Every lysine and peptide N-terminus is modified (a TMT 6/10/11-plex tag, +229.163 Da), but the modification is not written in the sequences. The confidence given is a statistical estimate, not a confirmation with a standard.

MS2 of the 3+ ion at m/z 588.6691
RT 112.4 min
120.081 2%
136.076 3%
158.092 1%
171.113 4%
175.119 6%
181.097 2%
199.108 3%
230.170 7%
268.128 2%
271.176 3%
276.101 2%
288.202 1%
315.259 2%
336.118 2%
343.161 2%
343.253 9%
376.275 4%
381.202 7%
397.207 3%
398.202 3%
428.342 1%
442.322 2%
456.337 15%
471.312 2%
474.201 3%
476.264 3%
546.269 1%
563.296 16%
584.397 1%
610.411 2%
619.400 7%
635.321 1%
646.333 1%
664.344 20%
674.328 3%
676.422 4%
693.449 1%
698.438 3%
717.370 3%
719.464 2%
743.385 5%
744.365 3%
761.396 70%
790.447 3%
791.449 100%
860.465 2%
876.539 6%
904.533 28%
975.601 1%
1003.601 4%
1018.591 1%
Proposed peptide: LLYGDLVPTSGMIR, 99%
Elemental formula: C77[13C]4H135N18[15N]O22S | Theoretical neutral mass: 1762.9854 Da | Error: +0.0 ppm | Explained intensity: 90% | Bonds covered: 12 of 13 | Observed mass: 1762.985 Da | Order taken from the database: G11-M12
Matched peaks: [(175.119, "y(1) +R"), (288.202, "y(2) +I"), (476.264, "y(4) +GM"), (563.296, "y(5) +S"), (664.344, "y(6) +T"), (761.396, "y(7) +P"), (381.202, "y(7)²⁺"), (860.465, "y(8) +V"), (343.253, "b(1) +L"), (456.337, "b(2) +L"), (619.400, "b(3) +Y"), (676.422, "b(4) +G"), (791.449, "b(5) +D"), (904.533, "b(6) +L"), (1003.601, "b(7) +V"), (158.092, "y(1)-NH3"), (271.176, "y(2)-NH3"), (546.269, "y(5)-NH3"), (646.333, "y(6)-H2O"), (743.385, "y(7)-H2O"), (744.365, "y(7)-NH3"), (315.259, "a(1)"), (428.342, "a(2)"), (876.539, "a(6)"), (975.601, "a(7)"), (171.113, "int. PT-CO"), (181.097, "int. PT-H2O"), (199.108, "int. PT"), (276.101, "int. SGM"), (336.118, "int. YGD"), (343.161, "int. PTSG"), (474.201, "int. PTSGM"), (136.076, "immonium Y"), (230.170, "intact tag")]

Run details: Source organism: Drosophila melanogaster. Sample conditions: run type: fraction series; strain: w1118; material: thorax (skeletal muscle), male; mixed conditions: age 1 week and 8 weeks; fraction: 10. Digestion enzyme: trypsin. The instrument was Orbitrap Fusion, and the fragmentation method was HCD.